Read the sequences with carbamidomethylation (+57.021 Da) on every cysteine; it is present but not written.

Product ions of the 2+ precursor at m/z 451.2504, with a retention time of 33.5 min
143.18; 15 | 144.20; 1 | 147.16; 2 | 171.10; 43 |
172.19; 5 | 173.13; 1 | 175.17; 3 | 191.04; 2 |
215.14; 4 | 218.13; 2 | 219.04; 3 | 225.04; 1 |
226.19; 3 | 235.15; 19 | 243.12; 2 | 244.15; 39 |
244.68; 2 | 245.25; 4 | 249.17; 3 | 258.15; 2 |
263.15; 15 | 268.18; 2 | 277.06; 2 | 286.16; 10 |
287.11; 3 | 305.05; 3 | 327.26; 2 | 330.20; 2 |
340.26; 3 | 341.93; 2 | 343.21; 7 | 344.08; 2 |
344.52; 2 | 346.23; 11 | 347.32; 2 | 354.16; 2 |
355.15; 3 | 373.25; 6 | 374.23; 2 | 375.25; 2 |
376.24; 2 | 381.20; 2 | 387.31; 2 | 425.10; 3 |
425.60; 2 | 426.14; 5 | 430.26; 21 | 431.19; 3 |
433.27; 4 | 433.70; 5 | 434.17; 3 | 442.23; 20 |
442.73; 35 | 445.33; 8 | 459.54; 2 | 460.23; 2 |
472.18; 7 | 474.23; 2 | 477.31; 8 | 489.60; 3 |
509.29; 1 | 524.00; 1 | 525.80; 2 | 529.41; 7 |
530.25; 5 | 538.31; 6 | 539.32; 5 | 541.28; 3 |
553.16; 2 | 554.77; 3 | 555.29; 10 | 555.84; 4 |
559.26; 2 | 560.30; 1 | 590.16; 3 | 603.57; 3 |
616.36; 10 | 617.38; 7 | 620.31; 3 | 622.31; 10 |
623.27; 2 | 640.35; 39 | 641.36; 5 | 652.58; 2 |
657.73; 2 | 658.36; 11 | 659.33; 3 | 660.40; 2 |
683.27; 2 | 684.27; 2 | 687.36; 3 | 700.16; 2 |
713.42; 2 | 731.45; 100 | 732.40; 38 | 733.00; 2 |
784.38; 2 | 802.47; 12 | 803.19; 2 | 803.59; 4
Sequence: VADSVSVPK (confidence 99%)
Formula: C39H68N10O14; Matched intensity: 61%; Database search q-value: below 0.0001; Taxon: Prymnesium parvum; Neutral mass: 900.486 Da
Assignments:
147.16  y1 +K
244.15  y2 +P
343.21  y3 +V
430.26  y4 +S
529.41  y5 +V
616.36  y6 +S
731.45  y7 +D
802.47  y8 +A
171.10  b2 +VA
286.16  b3 +D
373.25  b4 +S
472.18  b5 +V
559.26  b6 +S
658.36  b7 +V
226.19  y2-H2O
355.15  b4-H2O
541.28  b6-H2O
640.35  b7-H2O
143.18  a2
442.73  precursor-H2O++
374.23  b4 M+1
431.19  y4 M+1
641.36  b7-H2O M+1
659.33  b7 M+1
732.40  y7 M+1

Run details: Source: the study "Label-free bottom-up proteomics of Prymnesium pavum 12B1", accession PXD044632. The biological material was derived from Prymnesium parvum. Recorded for this sample: strain: 12B1; material: lyophilized cell pellet; extract: tryptic peptides (urea/SDS lysate). enzyme=trypsin. Fragmentation was carried out by CID, with Orbitrap Fusion as the instrument. MS2 resolution: low (0.5 m/z tolerance).